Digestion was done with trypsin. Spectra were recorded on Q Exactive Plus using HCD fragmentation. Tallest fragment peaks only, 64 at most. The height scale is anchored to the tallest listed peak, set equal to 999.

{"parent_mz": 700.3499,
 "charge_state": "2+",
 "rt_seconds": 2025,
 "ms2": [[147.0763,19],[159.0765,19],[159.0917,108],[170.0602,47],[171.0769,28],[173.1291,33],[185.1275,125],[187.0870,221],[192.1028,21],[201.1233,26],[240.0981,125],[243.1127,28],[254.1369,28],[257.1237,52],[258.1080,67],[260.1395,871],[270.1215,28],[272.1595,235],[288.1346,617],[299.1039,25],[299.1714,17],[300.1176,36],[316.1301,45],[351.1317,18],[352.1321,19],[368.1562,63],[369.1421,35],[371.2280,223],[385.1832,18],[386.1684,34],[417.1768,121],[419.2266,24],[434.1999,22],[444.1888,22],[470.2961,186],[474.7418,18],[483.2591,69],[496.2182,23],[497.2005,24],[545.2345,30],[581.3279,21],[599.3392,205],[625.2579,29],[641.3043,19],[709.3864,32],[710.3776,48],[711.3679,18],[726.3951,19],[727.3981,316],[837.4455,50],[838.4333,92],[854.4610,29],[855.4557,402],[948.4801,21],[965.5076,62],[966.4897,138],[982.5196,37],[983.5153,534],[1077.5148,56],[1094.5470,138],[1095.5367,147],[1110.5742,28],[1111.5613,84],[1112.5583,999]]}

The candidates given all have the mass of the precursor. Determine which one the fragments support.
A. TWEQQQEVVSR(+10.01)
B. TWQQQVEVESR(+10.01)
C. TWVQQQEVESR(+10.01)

(A)
Per candidate, the matched b and y ions number 12 for A, 4 for B and 4 for C.

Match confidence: almost certain
Peak annotations: 1112.5583 [y9] | 260.1395 [a2] | 288.1346 [b2] | 983.5153 [y8] | 855.4557 [y7] | 727.3981 [y6] | 272.1595 [y2] | 371.2280 [y3] | 599.3392 [y5] | 470.2961 [y4] | 1095.5367 [y9-NH3] | 1094.5470 [y9-H2O] | 966.4897 [y8-NH3] | 240.0981 [internal-EQ-H2O] | 185.1275 [y1] | 417.1768 [b3] | 159.0917 [imm(W)] | 838.4333 [y7-NH3] | 483.2591 [y8-H2O²⁺] | 258.1080 [internal-EQ] | 368.1562 [internal-EQQ-H2O] | 965.5076 [y8-H2O] | 257.1237 [internal-QQ] | 837.4455 [y7-H2O] | 710.3776 [y6-NH3] | 316.1301 [internal-WE] | 386.1684 [internal-EQQ] | 709.3864 [y6-H2O] | 545.2345 [b4] | 270.1215 [b2-H2O] | 419.2266 [y7-H2O²⁺] | 444.1888 [internal-WEQ] | 581.3279 [y5-H2O] | 641.3043 [y10-NH3²⁺] | 385.1832 [internal-QQQ]